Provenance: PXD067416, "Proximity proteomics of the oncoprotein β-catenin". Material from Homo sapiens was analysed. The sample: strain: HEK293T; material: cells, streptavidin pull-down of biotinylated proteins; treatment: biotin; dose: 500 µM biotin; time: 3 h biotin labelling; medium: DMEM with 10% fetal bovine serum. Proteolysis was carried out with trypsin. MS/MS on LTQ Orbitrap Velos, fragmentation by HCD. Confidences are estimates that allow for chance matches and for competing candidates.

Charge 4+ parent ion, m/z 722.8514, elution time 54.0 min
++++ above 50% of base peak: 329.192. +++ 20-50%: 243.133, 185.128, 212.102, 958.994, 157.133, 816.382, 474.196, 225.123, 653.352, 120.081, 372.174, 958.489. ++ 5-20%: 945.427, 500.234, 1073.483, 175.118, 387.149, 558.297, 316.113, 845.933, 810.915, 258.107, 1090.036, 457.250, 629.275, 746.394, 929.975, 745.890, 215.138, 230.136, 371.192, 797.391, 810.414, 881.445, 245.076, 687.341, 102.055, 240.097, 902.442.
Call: LAEDAPNFDGPAAEGQPGQKQSTTFRR [0.90]
Mods: none
Elemental formula: C123H190N38O43
Precursor error: -2.9 ppm
Share of listed intensity explained: 48%
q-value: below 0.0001
Species: Homo sapiens
Precursor neutral mass: 2887.376 Da
Residues the ladder does not order: L1-A2, E3-A5, P6-D9, G15-Q16, P17-R26
Assignments: 175.118 -> y1+, 653.352 -> y11++, 745.890 -> y13++, 810.414 -> y14++, 845.933 -> y15++, 881.445 -> y16++, 929.975 -> y17++, 958.489 -> y18++, 185.128 -> b2+, 500.234 -> b5+, 157.133 -> a2+, 240.097 -> int AEG-H2O, 258.107 -> int AEG, 316.113 -> int AED, 387.149 -> int AEDA, 474.196 -> int PNFD, 102.055 -> E immonium, 120.081 -> F immonium, 746.394 -> y13++ 13C, 810.915 -> y14++ 13C, 958.994 -> y18++ 13C